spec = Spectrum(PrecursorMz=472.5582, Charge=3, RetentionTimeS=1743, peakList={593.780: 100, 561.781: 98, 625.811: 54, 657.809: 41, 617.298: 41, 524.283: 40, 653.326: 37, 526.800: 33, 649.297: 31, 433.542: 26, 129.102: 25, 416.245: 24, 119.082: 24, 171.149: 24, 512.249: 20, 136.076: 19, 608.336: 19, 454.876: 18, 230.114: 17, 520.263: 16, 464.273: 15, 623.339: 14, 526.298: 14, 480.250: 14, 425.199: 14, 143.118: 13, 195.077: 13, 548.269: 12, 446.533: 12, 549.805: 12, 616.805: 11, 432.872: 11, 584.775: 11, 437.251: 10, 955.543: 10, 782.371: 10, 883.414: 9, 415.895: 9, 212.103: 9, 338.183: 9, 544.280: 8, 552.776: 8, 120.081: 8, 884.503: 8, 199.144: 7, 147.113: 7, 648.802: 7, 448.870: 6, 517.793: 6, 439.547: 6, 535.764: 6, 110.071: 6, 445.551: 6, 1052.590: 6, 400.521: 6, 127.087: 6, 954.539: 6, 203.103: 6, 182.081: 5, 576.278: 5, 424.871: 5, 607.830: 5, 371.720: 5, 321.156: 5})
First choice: TQM(+15.99)RTEESVRY, probability 99%
Modified residues: oxidation on M3
Error: +1.2 ppm
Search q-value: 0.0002
Protein: Desmoplakin (DSP, P15924)
Residues: 1455-1465
Protein's organism: Homo sapiens
Peak labels:
mz,ion
136.076,immonium Y
182.081,y1
212.103,b2-H2O
230.114,b2
321.156,y2-NH3
338.183,y2
437.251,y3
520.263,y8++
524.283,y4
561.781,y9-CH4SO++
584.775,y9-H2O++
593.780,y9++
625.811,y10-CH4SO++
648.802,y10-H2O++
649.297,y10-NH3++
653.326,y5
657.809,y10++
782.371,y6
883.414,y7

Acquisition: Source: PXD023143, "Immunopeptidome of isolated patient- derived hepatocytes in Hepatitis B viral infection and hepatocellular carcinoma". Source species: Homo sapiens. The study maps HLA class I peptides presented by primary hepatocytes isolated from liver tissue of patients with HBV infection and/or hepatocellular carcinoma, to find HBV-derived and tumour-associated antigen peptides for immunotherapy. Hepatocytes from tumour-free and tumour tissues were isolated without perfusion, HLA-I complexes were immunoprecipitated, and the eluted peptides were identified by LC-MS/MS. Sample conditions: extract: HLA-I bound peptides (immunoprecipitation). No enzymatic digestion preceded the measurement of these peptides. Run on Orbitrap Fusion Lumos, fragmented with HCD.